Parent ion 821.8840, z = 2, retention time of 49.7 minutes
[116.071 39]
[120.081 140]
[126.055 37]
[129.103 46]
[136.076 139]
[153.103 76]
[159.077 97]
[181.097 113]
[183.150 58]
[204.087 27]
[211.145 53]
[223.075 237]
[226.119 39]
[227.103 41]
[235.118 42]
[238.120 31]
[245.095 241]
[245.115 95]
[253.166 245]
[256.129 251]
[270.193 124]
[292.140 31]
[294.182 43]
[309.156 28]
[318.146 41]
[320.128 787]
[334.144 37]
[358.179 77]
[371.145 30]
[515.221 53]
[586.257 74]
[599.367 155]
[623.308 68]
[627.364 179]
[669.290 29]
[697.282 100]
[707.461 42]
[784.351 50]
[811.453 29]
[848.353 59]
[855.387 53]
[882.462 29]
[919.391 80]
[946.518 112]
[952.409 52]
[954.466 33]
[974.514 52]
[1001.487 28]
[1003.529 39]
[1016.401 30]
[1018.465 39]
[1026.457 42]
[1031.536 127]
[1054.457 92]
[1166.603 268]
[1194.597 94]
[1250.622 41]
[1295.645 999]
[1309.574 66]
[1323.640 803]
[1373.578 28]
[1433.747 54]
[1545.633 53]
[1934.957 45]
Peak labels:
y2 +M[+15.9949]G: 223.075
y3 +P: 320.128
y9: 1016.401
y12 +PPY: 1373.578
b2 +IR: 270.193
b5 +PPY: 627.364
b7 +PS: 811.453
b8 +Y: 974.514
b9 +G: 1031.536
b10 +Y: 1194.597
b11 +E: 1323.640
y2-CH4SO: 159.077
y3-CH4SO: 256.129
y9-CH4SO: 952.409
y12-CH4SO: 1309.574
b2-NH3: 253.166
a5: 599.367
a8: 946.518
a10: 1166.603
a11: 1295.645
int PPY: 358.179
int PSYGYE: 697.282
immonium Y: 136.076
Ranked matches:
1. IRPPYPSYGYEPM[+15.9949]G (confidence 0.99)
Modifications: oxidation on M13 | Chemical formula: C76H107N17O22S | Calculated mass: 1641.7497 Da | Error: +2.3 ppm | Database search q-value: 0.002 | Protein: Amelogenin, X isoform (AMELX, Q99217) | Position in protein: 45-58 | Species: Homo sapiens | Neutral mass: 1641.753 Da

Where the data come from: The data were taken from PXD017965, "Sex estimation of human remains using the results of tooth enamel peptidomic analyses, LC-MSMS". Taxon: Homo sapiens. Sample details: material: tooth enamel (archaeological remains). Data were acquired on peptides that had not been treated with a protease. Spectrometer: Q Exactive.